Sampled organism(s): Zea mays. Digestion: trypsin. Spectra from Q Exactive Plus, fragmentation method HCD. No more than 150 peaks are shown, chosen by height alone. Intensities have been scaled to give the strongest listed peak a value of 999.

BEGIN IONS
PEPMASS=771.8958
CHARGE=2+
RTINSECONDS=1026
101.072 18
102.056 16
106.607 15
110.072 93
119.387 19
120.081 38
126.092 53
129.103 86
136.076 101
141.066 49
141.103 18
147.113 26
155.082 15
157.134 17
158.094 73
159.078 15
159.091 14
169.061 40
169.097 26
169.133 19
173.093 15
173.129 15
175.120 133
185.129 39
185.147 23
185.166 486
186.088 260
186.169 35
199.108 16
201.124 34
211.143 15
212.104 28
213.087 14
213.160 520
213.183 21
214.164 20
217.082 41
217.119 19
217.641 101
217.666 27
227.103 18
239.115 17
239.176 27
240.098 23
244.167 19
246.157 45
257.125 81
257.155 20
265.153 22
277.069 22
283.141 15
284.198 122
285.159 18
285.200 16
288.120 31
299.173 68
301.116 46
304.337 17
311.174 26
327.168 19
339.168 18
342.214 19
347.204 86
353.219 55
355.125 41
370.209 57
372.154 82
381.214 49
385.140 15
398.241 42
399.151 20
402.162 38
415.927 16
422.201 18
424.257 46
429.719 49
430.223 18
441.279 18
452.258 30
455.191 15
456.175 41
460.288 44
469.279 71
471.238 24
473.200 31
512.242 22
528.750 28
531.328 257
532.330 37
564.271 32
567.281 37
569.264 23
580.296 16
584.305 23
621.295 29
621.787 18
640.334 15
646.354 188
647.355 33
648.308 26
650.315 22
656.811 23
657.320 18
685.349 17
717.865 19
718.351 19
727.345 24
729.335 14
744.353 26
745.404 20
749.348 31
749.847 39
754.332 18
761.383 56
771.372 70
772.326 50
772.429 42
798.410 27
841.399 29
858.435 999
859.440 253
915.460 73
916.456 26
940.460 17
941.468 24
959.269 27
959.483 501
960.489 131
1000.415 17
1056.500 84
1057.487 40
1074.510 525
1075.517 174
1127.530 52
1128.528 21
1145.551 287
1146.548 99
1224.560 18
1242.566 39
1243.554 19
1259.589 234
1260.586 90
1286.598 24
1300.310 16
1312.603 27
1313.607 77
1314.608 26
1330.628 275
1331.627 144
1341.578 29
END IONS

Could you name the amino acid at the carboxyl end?
Arginine [R].

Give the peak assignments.
155.082 [internal TA-H2O], 157.134 [internal LA-CO], 158.094 [y1-NH3], 173.093 [internal TA], 175.120 [y1], 185.129 [internal LA], 185.166 [a2], 186.088 [internal AN], 186.169 [a2 iso1], 199.108 [internal TP], 213.087 [internal PD], 213.160 [b2], 214.164 [b2 iso1], 217.082 [internal DT], 246.157 [y2], 257.125 [internal ANA], 284.198 [b3], 285.200 [b3 iso1], 288.120 [internal ADT], 299.173 [internal LAN], 301.116 [internal NAD], 347.204 [y3], 370.209 [internal LANA], 372.154 [internal ANAD], 381.214 [b4-NH3], 398.241 [b4], 399.151 [internal PDDA], 402.162 [internal NADT], 429.719 [y8++], 430.223 [y8++ iso1], 441.279 [a5], 460.288 [y4], 469.279 [b5], 471.238 [y9-H2O++], 512.242 [internal PDDAL], 528.750 [y10-H2O++], 531.328 [y5], 532.330 [y5 iso1], 564.271 [y11-H2O++], 567.281 [b6-NH3], 584.305 [b6], 621.295 [y12-H2O++], 621.787 [y12-NH3++], 646.354 [y6], 647.355 [y6 iso1], 656.811 [y13-H2O++], 657.320 [y13-H2O++ iso1], 685.349 [b7], 744.353 [y7-NH3], 761.383 [y7], 858.435 [y8], 859.440 [y8 iso1], 941.468 [y9-H2O], 959.483 [y9], 960.489 [y9 iso1], 1056.500 [y10-H2O], 1057.487 [y10-NH3], 1074.510 [y10], 1075.517 [y10 iso1], 1127.530 [y11-H2O], 1128.528 [y11-H2O iso1], 1145.551 [y11], 1146.548 [y11 iso1], 1242.566 [y12-NH3], 1243.554 [y12-NH3 iso1], 1259.589 [y12], 1260.586 [y12 iso1], 1313.607 [y13-NH3], 1314.608 [y13-NH3 iso1], 1330.628 [y13], 1331.627 [y13 iso1]

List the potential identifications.
VLANADTPDDALTAR - firm

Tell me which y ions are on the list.
y1, y2, y3, y4, y5, y6, y7, y8, y9, y10, y11, y12 and y13.

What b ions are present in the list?
b2, b3, b4, b5, b6 and b7.